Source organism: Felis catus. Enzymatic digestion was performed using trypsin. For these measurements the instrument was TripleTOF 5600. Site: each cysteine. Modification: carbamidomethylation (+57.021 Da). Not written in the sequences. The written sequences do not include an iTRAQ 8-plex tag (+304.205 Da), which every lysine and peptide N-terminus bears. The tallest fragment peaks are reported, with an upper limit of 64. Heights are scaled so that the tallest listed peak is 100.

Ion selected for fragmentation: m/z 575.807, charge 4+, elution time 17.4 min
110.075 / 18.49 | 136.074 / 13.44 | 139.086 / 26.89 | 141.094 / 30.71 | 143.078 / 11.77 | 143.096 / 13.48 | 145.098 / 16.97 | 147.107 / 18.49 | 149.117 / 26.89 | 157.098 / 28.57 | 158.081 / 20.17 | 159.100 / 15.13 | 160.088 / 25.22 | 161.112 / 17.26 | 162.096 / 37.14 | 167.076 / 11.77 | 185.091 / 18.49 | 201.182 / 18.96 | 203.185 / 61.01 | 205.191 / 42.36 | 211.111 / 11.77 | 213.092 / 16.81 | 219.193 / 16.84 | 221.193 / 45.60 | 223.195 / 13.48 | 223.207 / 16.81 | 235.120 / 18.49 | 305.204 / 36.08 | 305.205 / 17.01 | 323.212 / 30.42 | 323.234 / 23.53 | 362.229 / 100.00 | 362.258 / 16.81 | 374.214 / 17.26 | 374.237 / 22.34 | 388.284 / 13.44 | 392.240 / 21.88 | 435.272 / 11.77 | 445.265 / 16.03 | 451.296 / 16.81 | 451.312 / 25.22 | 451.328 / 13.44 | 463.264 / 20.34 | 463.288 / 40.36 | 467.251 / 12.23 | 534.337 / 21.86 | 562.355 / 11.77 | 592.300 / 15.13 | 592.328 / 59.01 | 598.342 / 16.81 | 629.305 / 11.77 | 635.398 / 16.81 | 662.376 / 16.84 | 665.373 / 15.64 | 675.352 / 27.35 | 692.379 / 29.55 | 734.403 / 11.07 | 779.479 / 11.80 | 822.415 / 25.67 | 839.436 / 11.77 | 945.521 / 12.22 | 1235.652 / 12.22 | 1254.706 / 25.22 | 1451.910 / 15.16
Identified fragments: {"451.312": "y1 +K", "598.342": "y2 +M[Oxidation]", "392.240": "b1 +S", "463.288": "b2 +A", "592.328": "b3 +E", "822.415": "b5 +TE", "1254.706": "b6 +K", "692.379": "b7^2 +E", "635.398": "y3-CH4SO", "445.265": "b2-H2O", "675.352": "b4-H2O"}
Best match: SAETEKEM[Oxidation]ATM[Oxidation]K
Confidence: 0.99
Mods: oxidation on M8 and oxidation on M11
Theoretical neutral mass: 2299.2168 Da
Explained intensity: 21%
Bonds covered: 8 of 11
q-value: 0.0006
Measured neutral mass: 2299.199 Da